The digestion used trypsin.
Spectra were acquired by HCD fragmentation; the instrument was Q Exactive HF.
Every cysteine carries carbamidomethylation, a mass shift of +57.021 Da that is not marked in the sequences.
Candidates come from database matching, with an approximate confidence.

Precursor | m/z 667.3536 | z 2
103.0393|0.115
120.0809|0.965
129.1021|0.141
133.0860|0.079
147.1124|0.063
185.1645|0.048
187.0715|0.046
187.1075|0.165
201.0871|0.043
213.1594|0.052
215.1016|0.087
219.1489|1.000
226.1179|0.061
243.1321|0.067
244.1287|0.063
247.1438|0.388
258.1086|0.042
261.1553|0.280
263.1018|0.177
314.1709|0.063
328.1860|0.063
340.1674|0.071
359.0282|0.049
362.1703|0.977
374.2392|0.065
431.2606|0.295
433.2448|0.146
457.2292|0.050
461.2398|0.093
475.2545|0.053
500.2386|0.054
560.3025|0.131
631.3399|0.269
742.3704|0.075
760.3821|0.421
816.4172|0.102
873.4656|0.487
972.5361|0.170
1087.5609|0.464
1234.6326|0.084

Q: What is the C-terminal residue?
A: Lysine [K].

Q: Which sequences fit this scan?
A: VFDVIEAEGLNK
Match probability: 0.99

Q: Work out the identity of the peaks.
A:
imm(F)	120.08
y1-H2O+	129.10
y1+	147.11
int(VI-CO)	185.16
int(EG)	187.07
int(DV-CO)	187.11
int(EA)	201.09
int(VI)	213.16
int(DV)	215.10
a2+	219.15
int(IE)	243.13
y2-NH3+	244.13
b2+	247.14
int(AEG)	258.11
y2+	261.16
int(FD)	263.10
int(IEA)	314.17
int(DVI)	328.19
b3+	362.17
y3+	374.24
y4+	431.26
a4+	433.24
int(DVIE)	457.23
b4+	461.24
int(FDVI)	475.25
y5+	560.30
y6+	631.34
y7-H2O+	742.37
y7+	760.38
y8+	873.47
y9+	972.54
y10+	1087.56
y11+	1234.63

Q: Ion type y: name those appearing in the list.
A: y1, y2, y3, y4, y5, y6, y7, y8, y9, y10 and y11.